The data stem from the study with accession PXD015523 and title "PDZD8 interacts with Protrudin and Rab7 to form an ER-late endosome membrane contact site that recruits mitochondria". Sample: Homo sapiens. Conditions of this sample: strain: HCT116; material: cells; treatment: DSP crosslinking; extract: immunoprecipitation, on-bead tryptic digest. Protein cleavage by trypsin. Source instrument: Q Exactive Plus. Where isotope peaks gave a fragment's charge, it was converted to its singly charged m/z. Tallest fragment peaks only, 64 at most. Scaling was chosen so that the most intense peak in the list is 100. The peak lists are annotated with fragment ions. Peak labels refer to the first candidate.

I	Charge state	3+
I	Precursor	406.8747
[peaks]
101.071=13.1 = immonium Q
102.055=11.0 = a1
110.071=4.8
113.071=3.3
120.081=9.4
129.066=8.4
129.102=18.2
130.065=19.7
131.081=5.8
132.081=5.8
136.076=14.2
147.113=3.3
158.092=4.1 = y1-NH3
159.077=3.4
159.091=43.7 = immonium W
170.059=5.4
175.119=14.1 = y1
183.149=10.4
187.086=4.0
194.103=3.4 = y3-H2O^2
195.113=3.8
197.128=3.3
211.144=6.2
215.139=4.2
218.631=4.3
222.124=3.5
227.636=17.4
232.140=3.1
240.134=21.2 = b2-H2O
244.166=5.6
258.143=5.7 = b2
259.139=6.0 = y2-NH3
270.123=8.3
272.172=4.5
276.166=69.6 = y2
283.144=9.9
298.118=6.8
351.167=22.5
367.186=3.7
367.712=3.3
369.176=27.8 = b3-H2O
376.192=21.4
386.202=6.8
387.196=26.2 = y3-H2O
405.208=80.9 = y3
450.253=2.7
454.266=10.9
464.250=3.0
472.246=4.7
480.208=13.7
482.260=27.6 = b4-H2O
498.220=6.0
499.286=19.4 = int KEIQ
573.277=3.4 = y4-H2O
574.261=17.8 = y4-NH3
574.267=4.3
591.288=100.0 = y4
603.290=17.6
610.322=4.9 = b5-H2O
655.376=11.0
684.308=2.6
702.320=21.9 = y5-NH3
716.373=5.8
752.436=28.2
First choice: EKEIQWETR
Confidence in the match: 0.99
Mods: none
Calculated mass: 1217.6041 Da
Error: -1.5 ppm
Explained intensity: 59%
Bond coverage: 5 of 8
Species: Homo sapiens